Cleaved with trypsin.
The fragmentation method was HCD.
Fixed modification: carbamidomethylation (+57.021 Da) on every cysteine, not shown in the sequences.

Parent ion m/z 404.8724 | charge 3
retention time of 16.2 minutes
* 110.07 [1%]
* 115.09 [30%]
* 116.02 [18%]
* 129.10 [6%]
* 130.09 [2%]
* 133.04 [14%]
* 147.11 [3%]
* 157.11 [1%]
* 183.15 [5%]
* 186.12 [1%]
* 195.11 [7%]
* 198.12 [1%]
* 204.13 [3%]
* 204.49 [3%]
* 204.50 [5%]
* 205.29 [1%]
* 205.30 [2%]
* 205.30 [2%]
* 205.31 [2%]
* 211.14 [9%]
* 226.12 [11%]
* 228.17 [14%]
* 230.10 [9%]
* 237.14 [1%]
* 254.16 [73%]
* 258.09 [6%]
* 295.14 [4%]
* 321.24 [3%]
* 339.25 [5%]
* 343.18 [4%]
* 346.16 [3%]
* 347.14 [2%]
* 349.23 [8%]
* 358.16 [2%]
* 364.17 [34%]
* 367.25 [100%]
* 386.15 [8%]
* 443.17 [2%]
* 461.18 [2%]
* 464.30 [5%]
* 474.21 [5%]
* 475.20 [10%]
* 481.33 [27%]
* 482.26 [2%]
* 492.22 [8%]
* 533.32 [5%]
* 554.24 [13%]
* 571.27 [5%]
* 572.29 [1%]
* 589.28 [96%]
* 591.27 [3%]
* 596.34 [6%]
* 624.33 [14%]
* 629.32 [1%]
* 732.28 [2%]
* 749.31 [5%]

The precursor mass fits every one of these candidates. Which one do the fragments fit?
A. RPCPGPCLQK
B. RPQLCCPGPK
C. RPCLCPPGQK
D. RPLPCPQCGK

Option: D; peptide: RPLPCPQCGK. b and y ions that find a matching peak: 2 for A, 2 for B, 2 for C and 11 for D.

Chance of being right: 0.99
Labelled peaks: 367.25: b3, 589.28: y5, 254.16: b2, 364.17: y3, 133.04: imm(C(cam)), 624.33: b5, 226.12: int. PQ, 475.20: y4-NH3, 230.10: int. PC-CO, 211.14: int. PL, 386.15: int. CPQ, 492.22: y4, 349.23: b3-H2O, 596.34: a5, 129.10: y1-H2O, 258.09: int. PC, 749.31: y6, 183.15: int. PL-CO, 339.25: a3, 474.21: y4-H2O, 464.30: b4, 295.14: y5 2+, 204.13: y2, 147.11: y1, 346.16: y3-H2O, 732.28: y6-NH3, 347.14: y3-NH3, 130.09: y1-NH3, 443.17: int. PQCG, 198.12: int. PQ-CO, 237.14: b2-NH3, 186.12: y2-H2O